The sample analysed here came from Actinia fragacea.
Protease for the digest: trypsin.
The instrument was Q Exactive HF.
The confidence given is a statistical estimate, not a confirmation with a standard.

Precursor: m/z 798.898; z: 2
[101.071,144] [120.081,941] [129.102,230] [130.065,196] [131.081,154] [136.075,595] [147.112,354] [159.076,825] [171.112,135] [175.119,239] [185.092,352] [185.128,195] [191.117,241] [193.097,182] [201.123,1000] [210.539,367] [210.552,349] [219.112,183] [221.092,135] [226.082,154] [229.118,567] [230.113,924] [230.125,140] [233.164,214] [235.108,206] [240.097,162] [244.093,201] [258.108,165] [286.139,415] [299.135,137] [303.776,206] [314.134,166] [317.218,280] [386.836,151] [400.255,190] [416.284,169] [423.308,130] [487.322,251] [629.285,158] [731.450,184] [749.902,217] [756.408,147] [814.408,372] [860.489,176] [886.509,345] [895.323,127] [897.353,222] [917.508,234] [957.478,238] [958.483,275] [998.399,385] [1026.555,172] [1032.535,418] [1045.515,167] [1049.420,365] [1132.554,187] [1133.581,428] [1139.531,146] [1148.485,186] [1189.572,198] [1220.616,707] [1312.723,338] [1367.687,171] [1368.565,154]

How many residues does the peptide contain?
It has 16 residues.

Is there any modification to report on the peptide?
No modifications to list.

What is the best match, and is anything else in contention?
SAAFSTDGEMLAVGLK
Chance of being right: 99%

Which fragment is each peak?
F immonium = 120.081, y1-H2O+ = 129.102, a2+ = 131.081, y1+ = 147.112, b2+ = 159.076, b3+ = 230.113, y3+ = 317.218, y4+ = 416.284, y5+ = 487.322, y7+ = 731.450, y8+ = 860.489, y9+ = 917.508, y10+ = 1032.535, y11+ = 1133.581, y12+ = 1220.616, y13+ = 1367.687

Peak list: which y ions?
y1, y3, y4, y5, y7, y8, y9, y10, y11, y12 and y13.

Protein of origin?
Echinoderm microtubule-associated protein-like 6 (LOC116305603, A0A6P8IWD2, Actinia tenebrosa), residues 1749 to 1764.

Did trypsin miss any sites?
Missed sites: 0.

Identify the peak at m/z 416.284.
What appears at m/z 416.284 is y4+, namely the last 4 residues (VGLK), charge 1+.